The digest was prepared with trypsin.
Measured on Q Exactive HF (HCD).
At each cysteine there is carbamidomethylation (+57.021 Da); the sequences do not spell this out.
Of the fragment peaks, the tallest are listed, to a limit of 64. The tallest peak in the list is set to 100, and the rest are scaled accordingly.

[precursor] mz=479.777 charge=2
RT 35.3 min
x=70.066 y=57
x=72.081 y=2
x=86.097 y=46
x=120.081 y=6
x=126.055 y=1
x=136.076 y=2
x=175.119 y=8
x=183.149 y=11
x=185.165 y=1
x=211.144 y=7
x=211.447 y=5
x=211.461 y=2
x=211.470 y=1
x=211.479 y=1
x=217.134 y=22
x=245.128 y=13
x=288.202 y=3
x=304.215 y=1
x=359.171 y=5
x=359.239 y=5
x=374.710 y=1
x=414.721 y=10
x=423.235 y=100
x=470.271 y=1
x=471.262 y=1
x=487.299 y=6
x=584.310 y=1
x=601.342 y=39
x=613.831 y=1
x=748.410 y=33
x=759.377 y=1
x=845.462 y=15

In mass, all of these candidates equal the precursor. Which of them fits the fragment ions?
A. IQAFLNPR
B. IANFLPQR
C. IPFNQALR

It is C, IPFNQALR.

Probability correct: 0.99
Ions assigned:
| m/z | ion |
|---|---|
| 70.066 | imm. P |
| 86.097 | imm. L/I |
| 120.081 | imm. F |
| 175.119 | y1 |
| 183.149 | a2 |
| 211.144 | b2 |
| 217.134 | PF-CO internal |
| 245.128 | PF internal |
| 288.202 | y2 |
| 359.171 | PFN internal |
| 359.239 | y3 |
| 374.710 | y6++ |
| 414.721 | y7-NH3++ |
| 423.235 | y7++ |
| 470.271 | y4-NH3 |
| 471.262 | precursor-NH3++ |
| 487.299 | y4 |
| 584.310 | y5-NH3 |
| 601.342 | y5 |
| 748.410 | y6 |
| 845.462 | y7 |